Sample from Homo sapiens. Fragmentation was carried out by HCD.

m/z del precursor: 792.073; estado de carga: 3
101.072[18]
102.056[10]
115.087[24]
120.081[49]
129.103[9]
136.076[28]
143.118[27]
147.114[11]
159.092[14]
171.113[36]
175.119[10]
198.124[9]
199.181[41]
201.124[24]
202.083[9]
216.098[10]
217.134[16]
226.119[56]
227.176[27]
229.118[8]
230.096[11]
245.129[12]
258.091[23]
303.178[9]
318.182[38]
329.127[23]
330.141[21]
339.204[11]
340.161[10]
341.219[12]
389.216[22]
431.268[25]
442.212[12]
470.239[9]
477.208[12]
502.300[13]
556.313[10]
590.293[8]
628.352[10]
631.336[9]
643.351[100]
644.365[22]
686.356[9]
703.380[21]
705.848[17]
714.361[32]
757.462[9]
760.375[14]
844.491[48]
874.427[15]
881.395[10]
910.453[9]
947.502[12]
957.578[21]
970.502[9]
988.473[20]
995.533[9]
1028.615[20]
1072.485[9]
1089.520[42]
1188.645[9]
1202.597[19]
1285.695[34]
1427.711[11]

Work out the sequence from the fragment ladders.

Taking the precursor at m/z 792.073 with its charge of 3+, we get a neutral mass of 2373.197 Da.

y series, read from the C-terminus, beginning at water plus a proton (19.018):
y1 147.114: +128.096 = K
y3 389.216: +242.102 = a gap that fits N + Q (order open)
y4 502.300: +113.084 = L/I
y5 631.336: +129.036 = E
y6 760.375: +129.039 = E
y7 874.427: +114.052 = N
y8 988.473: +114.046 = N
y9 1089.520: +101.047 = T
y10 1202.597: +113.077 = L/I
y12 1427.711: +225.114 = a gap that fits P + Q (order open)
The last y ion falls 946.49 short of MH+, which corresponds to a stretch that the mass alone does not identify

b series, read from the N-terminus, starting from a proton (1.007):
b2 227.176: +226.169 = maybe L/I + L/I
b3 341.219: +114.043 = N
b5 556.313: +215.094 = a gap that fits N + T, or Q + S (order open)
b6 703.380: +147.067 = F
b8 947.502: +244.122 = a gap that fits F + P, or L/I + M (order open)
b? 1285.695: +338.193 = a stretch that the mass alone does not identify

These singly charged ions give only part of the sequence: [gap 226.169]N[gap 215.094]F[gap 244.122][gap 225.114]LTNNEEL[gap 242.102]K. Any L could be I.

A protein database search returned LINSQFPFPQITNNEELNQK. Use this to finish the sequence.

226.169 = LI (calculated 226.168)
215.094 = SQ (calculated 215.091)
244.122 = PF (calculated 244.121)
225.114 = PQ (calculated 225.111)
242.102 = NQ (calculated 242.102)
Calculated mass 2373.196 Da; observed 2373.197 Da.

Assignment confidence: near certain, 99%
Peak labels:
Imm-F	120.081
y9	1089.520
a2	199.181
b11	1285.695
y12++	714.361
b2	227.176
y3	389.216
int(NSQ)	330.141
b6	703.380
y8	988.473
y10	1202.597
Imm-Q	101.072
y12-NH3++	705.848
y7	874.427
y6	760.375
y4	502.300
b8	947.502
b3	341.219
int(NSQF)	477.208
y12	1427.711
y1	147.114
int(PQI)	339.204
b5	556.313
Imm-E	102.056
y5	631.336
int(PFPQ)	470.239
b6-NH3	686.356
y1-H2O	129.103
y9-NH3	1072.485